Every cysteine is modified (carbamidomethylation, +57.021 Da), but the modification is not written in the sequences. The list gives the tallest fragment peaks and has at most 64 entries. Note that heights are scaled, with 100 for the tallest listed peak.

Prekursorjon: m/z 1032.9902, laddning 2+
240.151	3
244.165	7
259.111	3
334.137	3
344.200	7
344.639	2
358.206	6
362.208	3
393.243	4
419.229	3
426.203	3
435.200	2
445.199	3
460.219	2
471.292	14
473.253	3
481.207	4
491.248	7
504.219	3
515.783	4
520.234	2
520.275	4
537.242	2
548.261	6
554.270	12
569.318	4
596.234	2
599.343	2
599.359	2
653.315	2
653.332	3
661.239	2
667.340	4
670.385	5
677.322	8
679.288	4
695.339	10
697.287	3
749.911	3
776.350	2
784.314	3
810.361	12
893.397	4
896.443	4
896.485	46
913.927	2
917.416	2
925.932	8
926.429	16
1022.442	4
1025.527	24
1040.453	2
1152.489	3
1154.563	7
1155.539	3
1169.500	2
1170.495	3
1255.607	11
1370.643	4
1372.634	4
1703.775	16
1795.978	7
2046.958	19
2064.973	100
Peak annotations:
244.165	y2
358.206	y3
471.292	y4
599.359	y5
670.385	y6
896.485	y8
1025.527	y9
1154.563	y10
1255.607	y11
1370.643	y12
1703.775	y15
925.932	y16^2
362.208	b3
491.248	b4
548.261	b5
695.339	b6
810.361	b7
1040.453	b9
1169.500	b10
917.416	y16-17^2
344.200	b3-18
677.322	b6-18
893.397	b8-18
1022.442	b9-18
520.275	a5
667.340	a6
2064.973	p
334.137	internal FEG
481.207	internal FEGF
926.429	y16^2 iso1
1170.495	b10 iso1
Interpretation: LTFEGFDTEEPEAQLNPK (confidence 99%)
Molecular formula: C92H137N21O33
Calculated mass: 2063.9688 Da
Error: -1.4 ppm
Cleavages seen: 14 of 17
Protein's organism: Schizosaccharomyces pombe
Neutral mass: 2063.966 Da

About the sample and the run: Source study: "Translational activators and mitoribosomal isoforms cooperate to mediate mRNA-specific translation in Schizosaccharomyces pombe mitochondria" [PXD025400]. Sampled organism(s): Schizosaccharomyces pombe 927. The sample: material: mitochondria; extract: anti-cMyc immunoprecipitate. The sample was digested using trypsin. Instrument: timsTOF Pro.